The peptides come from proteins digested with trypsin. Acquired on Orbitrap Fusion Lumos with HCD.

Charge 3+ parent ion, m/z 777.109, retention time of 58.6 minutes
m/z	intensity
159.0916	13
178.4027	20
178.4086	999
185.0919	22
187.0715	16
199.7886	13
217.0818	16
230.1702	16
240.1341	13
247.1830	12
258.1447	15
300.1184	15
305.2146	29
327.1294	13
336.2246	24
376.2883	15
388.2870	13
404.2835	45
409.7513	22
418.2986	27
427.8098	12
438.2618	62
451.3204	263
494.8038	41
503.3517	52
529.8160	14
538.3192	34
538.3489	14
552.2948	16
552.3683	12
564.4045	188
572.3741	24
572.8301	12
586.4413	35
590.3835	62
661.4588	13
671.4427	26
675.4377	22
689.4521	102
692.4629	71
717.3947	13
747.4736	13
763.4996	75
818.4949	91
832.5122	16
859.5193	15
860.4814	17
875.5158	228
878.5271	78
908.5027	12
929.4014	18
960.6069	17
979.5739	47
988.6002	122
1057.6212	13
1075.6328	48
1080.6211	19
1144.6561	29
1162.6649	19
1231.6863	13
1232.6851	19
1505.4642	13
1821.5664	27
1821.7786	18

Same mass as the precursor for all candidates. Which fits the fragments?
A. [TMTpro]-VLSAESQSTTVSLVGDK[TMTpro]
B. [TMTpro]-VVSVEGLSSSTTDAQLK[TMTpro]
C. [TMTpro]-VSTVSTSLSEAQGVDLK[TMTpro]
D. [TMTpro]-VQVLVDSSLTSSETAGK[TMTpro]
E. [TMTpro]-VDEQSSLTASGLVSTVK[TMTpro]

The answer is [TMTpro]-VVSVEGLSSSTTDAQLK[TMTpro], option B.

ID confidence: high
Labelled peaks:
187.0715  internal EG
217.0818  internal TD
240.1341  internal GLS-18
258.1447  internal GLS
305.2146  tag ion
376.2883  a1
404.2835  b1
451.3204  y1
503.3517  b2
564.4045  y2
572.3741  b3-18
590.3835  b3
661.4588  a4
671.4427  b4-18
675.4377  y3-17
689.4521  b4
692.4629  y3
763.4996  y4
818.4949  b5
875.5158  b6
878.5271  y5
960.6069  a7
979.5739  y6
988.6002  b7
1057.6212  b8-18
1075.6328  b8
1080.6211  y7
1144.6561  b9-18
1162.6649  b9
1231.6863  b10-18
1232.6851  b10-18 M+1